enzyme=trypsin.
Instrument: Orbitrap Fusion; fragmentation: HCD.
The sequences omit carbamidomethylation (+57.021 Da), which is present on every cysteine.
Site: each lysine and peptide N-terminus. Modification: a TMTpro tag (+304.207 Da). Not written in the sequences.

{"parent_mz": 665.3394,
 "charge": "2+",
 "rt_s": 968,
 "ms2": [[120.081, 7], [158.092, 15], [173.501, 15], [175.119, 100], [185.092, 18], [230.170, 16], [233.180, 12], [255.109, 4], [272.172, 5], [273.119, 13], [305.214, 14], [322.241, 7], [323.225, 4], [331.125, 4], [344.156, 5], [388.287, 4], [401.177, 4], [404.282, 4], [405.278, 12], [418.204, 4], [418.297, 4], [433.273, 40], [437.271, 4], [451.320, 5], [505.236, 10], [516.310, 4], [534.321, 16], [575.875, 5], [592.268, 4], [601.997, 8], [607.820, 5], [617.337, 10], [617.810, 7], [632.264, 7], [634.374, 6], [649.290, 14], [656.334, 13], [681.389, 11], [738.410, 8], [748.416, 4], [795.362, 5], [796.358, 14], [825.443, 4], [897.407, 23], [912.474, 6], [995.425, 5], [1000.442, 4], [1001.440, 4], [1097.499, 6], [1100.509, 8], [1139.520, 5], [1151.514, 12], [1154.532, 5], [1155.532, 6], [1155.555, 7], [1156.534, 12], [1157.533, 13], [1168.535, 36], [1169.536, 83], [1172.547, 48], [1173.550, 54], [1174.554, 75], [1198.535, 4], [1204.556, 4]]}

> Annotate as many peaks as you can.
175.119 = y1 +R, 418.204 = y4 +GAD, 505.236 = y5 +S, 592.268 = y6 +S, 649.290 = y7 +G, 796.358 = y8 +F, 897.407 = y9 +T, 433.273 = b1 +Q, 534.321 = b2 +T, 681.389 = b3 +F, 738.410 = b4 +G, 825.443 = b5 +S, 912.474 = b6 +S, 1155.555 = b9 +GAD, 158.092 = y1-NH3, 273.119 = y2-NH3, 344.156 = y3-NH3, 401.177 = y4-NH3, 632.264 = y7-NH3, 516.310 = b2-H2O, 405.278 = a1, 656.334 = parent-H2O 2+, 331.125 = internal-SGAD, 120.081 = F immonium, 305.214 = tag ion

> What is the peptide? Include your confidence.
QTFGSSGADR - 0.99

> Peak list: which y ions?
y1, y4, y5, y6, y7, y8 and y9.

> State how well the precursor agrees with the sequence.
From the calculated m/z, 665.3395, an error of -0.2 ppm follows.

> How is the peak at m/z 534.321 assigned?
You are looking at b2 at m/z 534.321, which corresponds to the first 2 residues (QT), charge 1+.

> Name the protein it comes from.
Fasciculation and elongation protein zeta-1 (Fez1, P97577), residues 331 to 340.